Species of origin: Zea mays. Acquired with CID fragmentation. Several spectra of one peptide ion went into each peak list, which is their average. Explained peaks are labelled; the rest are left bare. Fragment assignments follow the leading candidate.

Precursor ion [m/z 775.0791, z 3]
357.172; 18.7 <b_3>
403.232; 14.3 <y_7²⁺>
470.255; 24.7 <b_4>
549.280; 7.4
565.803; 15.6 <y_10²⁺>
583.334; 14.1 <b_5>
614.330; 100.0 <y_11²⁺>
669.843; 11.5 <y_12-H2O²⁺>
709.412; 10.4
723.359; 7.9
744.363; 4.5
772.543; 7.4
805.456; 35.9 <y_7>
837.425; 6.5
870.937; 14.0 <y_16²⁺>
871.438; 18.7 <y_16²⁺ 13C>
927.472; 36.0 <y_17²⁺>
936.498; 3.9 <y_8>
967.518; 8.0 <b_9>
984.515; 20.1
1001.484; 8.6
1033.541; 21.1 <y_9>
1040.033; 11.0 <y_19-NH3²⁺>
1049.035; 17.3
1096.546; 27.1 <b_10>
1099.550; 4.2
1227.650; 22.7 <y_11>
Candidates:
1) NLELIGNNVEPPPMPPVIHSR (confidence 90%)
Theoretical neutral mass: 2322.2154 Da; Matched intensity: 81%; Bond coverage: 9 of 20; Residues the ladder does not order: N1-E3, G6-V9, P15-R21